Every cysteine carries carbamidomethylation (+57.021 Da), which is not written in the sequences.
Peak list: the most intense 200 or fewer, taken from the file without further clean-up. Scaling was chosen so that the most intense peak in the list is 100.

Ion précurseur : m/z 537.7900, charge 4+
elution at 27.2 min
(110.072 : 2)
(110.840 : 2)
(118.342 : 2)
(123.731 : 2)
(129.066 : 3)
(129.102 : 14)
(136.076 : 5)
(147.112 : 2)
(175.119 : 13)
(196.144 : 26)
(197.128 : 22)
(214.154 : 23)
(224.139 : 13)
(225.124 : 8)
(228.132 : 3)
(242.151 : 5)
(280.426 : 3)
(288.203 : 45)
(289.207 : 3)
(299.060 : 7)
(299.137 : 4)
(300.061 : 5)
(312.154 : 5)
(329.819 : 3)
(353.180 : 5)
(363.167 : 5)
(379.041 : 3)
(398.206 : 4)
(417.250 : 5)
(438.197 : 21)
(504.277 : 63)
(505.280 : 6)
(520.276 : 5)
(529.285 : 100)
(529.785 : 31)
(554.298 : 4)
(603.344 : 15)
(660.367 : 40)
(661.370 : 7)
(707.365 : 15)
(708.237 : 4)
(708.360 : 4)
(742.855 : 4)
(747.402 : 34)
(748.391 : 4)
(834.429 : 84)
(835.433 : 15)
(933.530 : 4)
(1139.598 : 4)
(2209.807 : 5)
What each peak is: 175.119 y1+ +R; 288.203 y2+ +I; 417.250 y3+ +E; 504.277 y4+ +S; 603.344 y5+ +V; 660.367 y6+ +G; 747.402 y7+ +S; 834.429 y8+ +S; 529.285 y10-H2O++; 214.154 int. QL-CO; 242.151 int. QL; 136.076 Imm-Y; 289.207 y2+ isotope; 505.280 y4+ isotope; 529.785 y10-H2O++ isotope; 661.370 y6+ isotope; 835.433 y8+ isotope
Best hit: APAYSRALSRQLSSGVSEIR, very likely, 90%
Elemental formula: C91H154N30O30
Share of listed intensity explained: 69%
Source protein: Heat shock protein beta-1 (HSPB1, P04792)
Location: 70-89
Protein's organism: Homo sapiens

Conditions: The analysed material came from Homo sapiens. Spectra were acquired by HCD fragmentation.